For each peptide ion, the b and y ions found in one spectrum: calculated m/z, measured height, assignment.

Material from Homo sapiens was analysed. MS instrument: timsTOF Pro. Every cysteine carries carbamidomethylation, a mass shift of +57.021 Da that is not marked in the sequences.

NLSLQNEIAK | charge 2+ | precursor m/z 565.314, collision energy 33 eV
218.150 / 12 = y2+; 228.134 / 7 = b2+; 315.166 / 11 = b3+; 331.234 / 31 = y3+; 428.250 / 15 = b4+; 460.277 / 20 = y4+; 556.309 / 28 = b5+; 574.320 / 44 = y5+; 670.352 / 5 = b6+; 702.378 / 20 = y6+;
799.394 / 11 = b7+; 815.462 / 45 = y7+; 902.494 / 100 = y8+; 912.479 / 6 = b8+; 1015.578 / 14 = y9+

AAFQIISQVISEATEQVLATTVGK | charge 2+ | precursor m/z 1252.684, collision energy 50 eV
418.208 / 90 = b4+; 505.298 / 63 = y5+; 531.293 / 100 = b5+; 576.335 / 95 = y6+; 644.377 / 10 = b6+; 689.419 / 66 = y7+; 731.409 / 84 = b7+; 788.488 / 63 = y8+; 859.467 / 46 = b8+; 916.546 / 90 = y9+;
958.536 / 84 = b9+; 1071.620 / 59 = b10+; 1146.636 / 60 = y11+; 1217.674 / 36 = y12+; 1346.716 / 66 = y13+; 1358.731 / 53 = b13+; 1433.748 / 49 = y14+; 1546.832 / 93 = y15+; 1645.901 / 47 = y16+

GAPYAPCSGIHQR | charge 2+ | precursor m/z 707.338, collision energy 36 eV
389.182 / 100 = b4+; 460.219 / 90 = b5+; 804.334 / 40 = b8+; 954.457 / 53 = y8+; 1025.495 / 46 = y9+; 1188.558 / 63 = y10+

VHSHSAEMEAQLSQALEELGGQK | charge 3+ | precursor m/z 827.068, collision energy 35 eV
332.193 / 49 = y3+; 389.214 / 68 = y4+; 504.714 / 89 = b9++; 540.232 / 89 = b10++; 604.262 / 100 = b11++; 619.295 / 50 = b6+; 660.804 / 44 = b12++; 748.337 / 35 = b7+; 803.868 / 46 = b15++; 873.468 / 80 = y8+;
879.378 / 54 = b8+; 944.505 / 74 = y9+; 989.452 / 65 = b18++; 1008.420 / 35 = b9+; 1072.563 / 54 = y10+; 1159.595 / 32 = y11+

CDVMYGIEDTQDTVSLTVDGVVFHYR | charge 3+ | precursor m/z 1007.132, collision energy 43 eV
375.133 / 71 = b3+; 506.174 / 80 = b4+; 721.378 / 77 = y5+; 877.468 / 43 = y7+; 1091.563 / 59 = y9+; 1147.569 / 100 = y20++; 1176.079 / 59 = y21++; 1184.460 / 46 = b10+; 1257.611 / 53 = y22++

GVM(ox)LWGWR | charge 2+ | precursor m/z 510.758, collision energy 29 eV
304.133 / 26 = b3+; 361.198 / 17 = y2+; 417.217 / 20 = b4+; 418.220 / 59 = y3+; 604.299 / 100 = y4+; 717.383 / 72 = y5+; 864.419 / 44 = y6+

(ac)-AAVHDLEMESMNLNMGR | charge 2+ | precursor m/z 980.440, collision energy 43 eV
421.219 / 62 = b4+; 536.246 / 42 = b5+; 590.308 / 39 = y5+; 649.330 / 36 = b6+; 778.373 / 100 = b7+; 922.423 / 38 = y8+; 1038.456 / 6 = b9+; 1051.466 / 13 = y9+; 1182.506 / 29 = y10+; 1311.549 / 29 = y11+;
1424.633 / 11 = y12+

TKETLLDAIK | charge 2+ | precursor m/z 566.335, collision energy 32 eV
359.193 / 58 = b3+; 446.261 / 60 = y4+; 460.240 / 50 = b4+; 559.345 / 42 = y5+; 573.324 / 49 = b5+; 672.429 / 40 = y6+; 773.477 / 44 = y7+; 801.435 / 96 = b7+; 872.472 / 70 = b8+; 902.519 / 100 = y8+;
985.556 / 34 = b9+; 1030.614 / 24 = y9+

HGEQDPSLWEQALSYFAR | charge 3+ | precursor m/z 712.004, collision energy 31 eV
324.130 / 83 = b3+; 452.189 / 45 = b4+; 556.288 / 45 = y4+; 567.216 / 30 = b5+; 590.257 / 60 = b10++; 635.814 / 100 = y10++; 643.320 / 35 = y5+; 664.269 / 47 = b6+; 689.805 / 21 = b12++; 756.404 / 29 = y6+;
827.441 / 4 = y7+; 864.385 / 26 = b8+; 955.500 / 27 = y8+; 1050.464 / 36 = b9+